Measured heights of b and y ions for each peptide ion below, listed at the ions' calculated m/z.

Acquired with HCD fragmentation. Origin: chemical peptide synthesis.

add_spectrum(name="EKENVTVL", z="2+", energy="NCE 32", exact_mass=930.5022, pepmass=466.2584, mzs=[132.102,231.170,258.145,300.653,332.218,387.187,501.230,600.299,701.346,800.415], intensities=[100,42,11,1,1,8,14,23,23,10], ion=["y1+","y2+","b2+","b5++","y3+","b3+","b4+","b5+","b6+","b7+"])

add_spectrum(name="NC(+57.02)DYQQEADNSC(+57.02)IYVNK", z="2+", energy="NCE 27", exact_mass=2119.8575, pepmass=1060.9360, mzs=[147.113,261.156,275.081,360.224,390.108,523.287,553.171,636.372,681.230,796.402,809.288,883.434,938.331,997.477,1009.368,1112.504,1124.395,1183.541,1312.584,1325.470,1440.642,1568.701,1598.585,1731.764,1846.791], intensities=[12,87,67,52,71,100,41,13,27,18,23,23,14,23,12,38,7,59,46,4,37,22,7,6,8], ion=["y1+","y2+","b2+","y3+","b3+","y4+","b4+","y5+","b5+","y6+","b6+","y7+","b7+","y8+","b8+","y9+","b9+","y10+","y11+","b11+","y12+","y13+","b13+","y14+","y15+"])

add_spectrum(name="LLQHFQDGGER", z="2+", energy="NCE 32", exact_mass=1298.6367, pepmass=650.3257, mzs=[175.119,227.175,304.162,355.234,361.183,418.204,473.212,492.293,533.231,537.242,593.784,639.361,661.290,767.420,808.358,882.447,945.417,1073.476,1125.532,1186.560], intensities=[16,18,1,13,3,60,74,12,20,18,25,10,48,3,100,8,84,29,2,3], ion=["y1+","b2+","y2+","b3+","y3+","y4+","y8++","b4+","y5+","y9++","y10++","b5+","y6+","b6+","y7+","b7+","y8+","y9+","b10+","y10+"])

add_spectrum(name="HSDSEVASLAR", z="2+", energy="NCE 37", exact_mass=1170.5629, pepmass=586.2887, mzs=[175.119,225.098,246.156,340.125,359.240,427.157,446.272,517.309,556.200,616.378,655.268,726.305,745.420,813.337,832.452,947.479,1034.511], intensities=[36,73,5,12,4,3,10,20,8,29,5,3,10,3,55,54,100], ion=["y1+","b2+","y2+","b3+","y3+","b4+","y4+","y5+","b5+","y6+","b6+","b7+","y7+","b8+","y8+","y9+","y10+"])

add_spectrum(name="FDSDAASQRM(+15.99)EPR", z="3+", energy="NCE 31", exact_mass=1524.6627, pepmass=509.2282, mzs=[175.119,263.103,272.172,350.135,460.224,465.162,495.743,531.261,588.775,632.291,689.804], intensities=[2,30,36,2,5,1,9,33,16,100,63], ion=["y1+","b2+","y2+","b3+","y7++","b4+","y8++","y9++","y10++","y11++","y12++"])